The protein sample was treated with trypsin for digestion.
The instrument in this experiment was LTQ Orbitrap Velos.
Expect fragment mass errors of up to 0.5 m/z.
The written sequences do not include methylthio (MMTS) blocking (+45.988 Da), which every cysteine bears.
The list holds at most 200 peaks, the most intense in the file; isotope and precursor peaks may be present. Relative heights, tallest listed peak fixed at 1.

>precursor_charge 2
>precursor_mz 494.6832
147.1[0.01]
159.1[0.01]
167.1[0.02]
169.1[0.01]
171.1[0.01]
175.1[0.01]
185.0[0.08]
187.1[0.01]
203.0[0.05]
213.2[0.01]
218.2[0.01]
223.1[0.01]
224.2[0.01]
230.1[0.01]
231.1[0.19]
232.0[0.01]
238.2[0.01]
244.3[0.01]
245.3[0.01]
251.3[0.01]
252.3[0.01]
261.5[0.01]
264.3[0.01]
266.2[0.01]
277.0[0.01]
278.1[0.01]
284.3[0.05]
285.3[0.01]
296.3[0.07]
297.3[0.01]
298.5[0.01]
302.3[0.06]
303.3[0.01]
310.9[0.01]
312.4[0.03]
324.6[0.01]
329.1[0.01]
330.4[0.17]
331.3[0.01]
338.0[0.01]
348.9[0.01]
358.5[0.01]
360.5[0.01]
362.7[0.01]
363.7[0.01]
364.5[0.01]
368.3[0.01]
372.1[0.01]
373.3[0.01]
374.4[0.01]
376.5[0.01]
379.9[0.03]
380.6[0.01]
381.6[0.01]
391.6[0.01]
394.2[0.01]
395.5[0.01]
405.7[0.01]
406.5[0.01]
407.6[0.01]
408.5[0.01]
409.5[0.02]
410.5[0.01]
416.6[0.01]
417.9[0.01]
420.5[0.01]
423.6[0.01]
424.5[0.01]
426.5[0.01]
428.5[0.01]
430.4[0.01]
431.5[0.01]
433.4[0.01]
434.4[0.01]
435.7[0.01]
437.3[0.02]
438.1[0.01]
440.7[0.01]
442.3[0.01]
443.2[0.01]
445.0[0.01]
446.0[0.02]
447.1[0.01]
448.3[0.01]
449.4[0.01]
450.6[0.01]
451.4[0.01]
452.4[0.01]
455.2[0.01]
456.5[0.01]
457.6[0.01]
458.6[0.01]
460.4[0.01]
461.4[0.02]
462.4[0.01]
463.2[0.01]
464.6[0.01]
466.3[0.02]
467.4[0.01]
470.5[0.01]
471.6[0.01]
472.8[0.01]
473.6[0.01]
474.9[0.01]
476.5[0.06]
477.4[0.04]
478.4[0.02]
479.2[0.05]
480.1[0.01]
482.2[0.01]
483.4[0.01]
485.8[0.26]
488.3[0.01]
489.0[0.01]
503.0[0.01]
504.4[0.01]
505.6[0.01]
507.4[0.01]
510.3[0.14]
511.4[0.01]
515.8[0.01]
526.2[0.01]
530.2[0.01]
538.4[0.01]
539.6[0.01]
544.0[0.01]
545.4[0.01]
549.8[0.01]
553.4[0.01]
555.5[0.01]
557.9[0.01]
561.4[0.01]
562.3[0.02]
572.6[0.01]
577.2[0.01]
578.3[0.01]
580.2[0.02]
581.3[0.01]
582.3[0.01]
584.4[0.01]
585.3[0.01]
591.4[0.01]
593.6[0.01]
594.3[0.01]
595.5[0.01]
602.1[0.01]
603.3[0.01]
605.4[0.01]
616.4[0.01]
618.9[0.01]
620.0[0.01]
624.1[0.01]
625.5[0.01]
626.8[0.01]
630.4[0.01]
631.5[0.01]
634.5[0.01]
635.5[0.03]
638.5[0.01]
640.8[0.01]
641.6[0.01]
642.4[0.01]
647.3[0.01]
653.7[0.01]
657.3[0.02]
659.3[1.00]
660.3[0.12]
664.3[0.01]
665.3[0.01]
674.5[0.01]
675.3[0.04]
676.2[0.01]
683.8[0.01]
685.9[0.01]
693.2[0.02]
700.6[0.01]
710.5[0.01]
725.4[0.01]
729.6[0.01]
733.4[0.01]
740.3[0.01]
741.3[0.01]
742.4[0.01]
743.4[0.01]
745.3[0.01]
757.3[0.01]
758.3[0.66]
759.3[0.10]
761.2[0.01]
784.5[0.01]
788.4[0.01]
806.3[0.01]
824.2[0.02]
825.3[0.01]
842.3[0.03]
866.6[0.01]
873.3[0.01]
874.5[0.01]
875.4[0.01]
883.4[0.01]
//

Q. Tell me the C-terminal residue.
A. It is lysine (K).

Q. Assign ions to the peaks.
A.
- a2+, 203.0
- b2+, 231.1
- y2+, 296.3
- a3+, 302.3
- y5++ or b3+, 330.4
- y6++, 379.9
- y7++, 437.3
- b4+, 479.2
- b4+ iso1, 480.1
- p-H2O++, 485.8
- y4+, 510.3
- y4+ iso1, 511.4
- y5+, 659.3
- y5+ iso1, 660.3
- b6-H2O+, 675.3
- b6-H2O+ iso1, 676.2
- b6+, 693.2
- y6+, 758.3
- y6+ iso1, 759.3
- b7-H2O+, 824.2
- b7-H2O+ iso1, 825.3
- b7+, 842.3

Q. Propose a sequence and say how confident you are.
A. DDVCTICK
Probability correct: 0.99

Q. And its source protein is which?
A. Saposin (BEMITA_LOCUS640, A0A9N9ZWN8), residues 76 to 83.

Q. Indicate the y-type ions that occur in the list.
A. y2, y4, y5, y6 and y7.

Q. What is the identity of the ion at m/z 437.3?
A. m/z 437.3 is assigned as y7++, that is, the last 7 residues (DVCTICK), charge 2+.

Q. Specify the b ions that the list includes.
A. b2, b4, b6 and b7.